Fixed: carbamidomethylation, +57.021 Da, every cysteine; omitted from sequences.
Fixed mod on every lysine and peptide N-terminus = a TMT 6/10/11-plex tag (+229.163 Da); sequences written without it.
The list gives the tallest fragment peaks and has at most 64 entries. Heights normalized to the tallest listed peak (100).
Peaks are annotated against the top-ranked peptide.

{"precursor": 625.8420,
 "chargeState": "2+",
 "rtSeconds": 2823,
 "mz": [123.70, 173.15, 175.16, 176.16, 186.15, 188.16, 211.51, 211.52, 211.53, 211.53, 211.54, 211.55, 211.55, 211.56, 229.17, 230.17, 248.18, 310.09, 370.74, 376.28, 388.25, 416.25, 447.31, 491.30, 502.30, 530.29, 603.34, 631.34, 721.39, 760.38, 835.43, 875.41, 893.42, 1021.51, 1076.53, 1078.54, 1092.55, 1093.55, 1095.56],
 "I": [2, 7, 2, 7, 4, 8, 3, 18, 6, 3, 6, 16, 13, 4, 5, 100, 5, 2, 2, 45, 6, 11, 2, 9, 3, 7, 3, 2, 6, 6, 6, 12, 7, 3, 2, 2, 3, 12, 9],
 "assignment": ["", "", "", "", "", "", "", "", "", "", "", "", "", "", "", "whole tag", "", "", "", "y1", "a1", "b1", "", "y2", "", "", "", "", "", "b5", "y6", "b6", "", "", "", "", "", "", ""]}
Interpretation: WADSADK
Probability: 0.80
Runners-up: something unlisted (confidence 0.20)
Neutral mass: 1249.669 Da

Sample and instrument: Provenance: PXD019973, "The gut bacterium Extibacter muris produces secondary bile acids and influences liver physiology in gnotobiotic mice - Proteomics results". organism=Mus musculus. Recorded for this sample: material: liver. Proteolysis: trypsin. Source instrument: Q Exactive HF.